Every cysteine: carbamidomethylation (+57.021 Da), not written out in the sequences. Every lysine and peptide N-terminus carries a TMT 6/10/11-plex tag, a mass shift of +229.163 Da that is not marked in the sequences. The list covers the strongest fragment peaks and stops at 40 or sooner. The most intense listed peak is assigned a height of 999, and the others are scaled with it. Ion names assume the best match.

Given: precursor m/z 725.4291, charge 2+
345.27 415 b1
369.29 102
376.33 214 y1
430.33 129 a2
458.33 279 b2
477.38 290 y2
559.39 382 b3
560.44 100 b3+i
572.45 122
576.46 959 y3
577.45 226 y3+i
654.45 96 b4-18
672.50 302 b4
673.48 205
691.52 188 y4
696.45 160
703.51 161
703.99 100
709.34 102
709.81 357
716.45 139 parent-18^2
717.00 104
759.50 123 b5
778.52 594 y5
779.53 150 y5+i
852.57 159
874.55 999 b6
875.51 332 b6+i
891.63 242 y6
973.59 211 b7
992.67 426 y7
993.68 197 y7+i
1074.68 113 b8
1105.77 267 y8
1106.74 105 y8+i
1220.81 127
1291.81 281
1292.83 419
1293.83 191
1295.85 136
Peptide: DITISN[+0.9840]VTK 99%
Formula: C58[13C]8H114N12[15N]2O21 | Monoisotopic mass: 1448.8492 Da | Order not fixed by the main ion series: none

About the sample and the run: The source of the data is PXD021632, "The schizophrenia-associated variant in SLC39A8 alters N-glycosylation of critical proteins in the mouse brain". Experimental condition: organism: Mus musculus; material: cerebral cortex; time: adult; extract: N-glycopeptides (HILIC and multi-lectin enrichment, PNGase F deglycosylated); fraction: 8. For digestion, trypsin was used. Spectra were acquired by CID fragmentation; the instrument was Orbitrap Fusion Lumos. Fragments were measured at unit resolution, so match them within 0.5 m/z.